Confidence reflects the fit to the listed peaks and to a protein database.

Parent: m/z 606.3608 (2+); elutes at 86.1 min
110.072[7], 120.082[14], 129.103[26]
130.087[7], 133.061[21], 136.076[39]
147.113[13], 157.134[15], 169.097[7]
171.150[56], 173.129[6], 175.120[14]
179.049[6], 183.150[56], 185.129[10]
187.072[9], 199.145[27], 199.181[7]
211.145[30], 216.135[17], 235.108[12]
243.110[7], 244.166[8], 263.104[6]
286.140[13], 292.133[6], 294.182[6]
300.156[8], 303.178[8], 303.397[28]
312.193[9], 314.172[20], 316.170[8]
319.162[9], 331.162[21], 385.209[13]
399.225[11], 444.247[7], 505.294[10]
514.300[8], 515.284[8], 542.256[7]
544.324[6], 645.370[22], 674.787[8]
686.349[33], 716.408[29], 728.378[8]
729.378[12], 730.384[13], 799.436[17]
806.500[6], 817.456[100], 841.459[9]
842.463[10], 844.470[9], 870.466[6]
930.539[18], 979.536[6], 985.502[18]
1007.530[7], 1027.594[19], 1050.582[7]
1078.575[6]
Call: LAPLTATQLGAR - 0.99
Modifications: none; Theoretical neutral mass: 1210.7034 Da; Error: +3.0 ppm; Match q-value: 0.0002; Cleavage: one end was not made by the enzyme
Peak assignments: 175.120 = y1, 303.178 = y3, 544.324 = y5, 645.370 = y6, 716.408 = y7, 817.456 = y8, 930.539 = y9, 1027.594 = y10, 514.300 = y10++, 185.129 = b2, 505.294 = y10-H2O++, 157.134 = a2, 294.182 = PLT-H2O internal, 312.193 = PLT internal

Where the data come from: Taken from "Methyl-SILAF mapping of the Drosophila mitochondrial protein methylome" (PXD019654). Organism(s): Drosophila melanogaster. Digestion protease: trypsin. Fragmentation = HCD.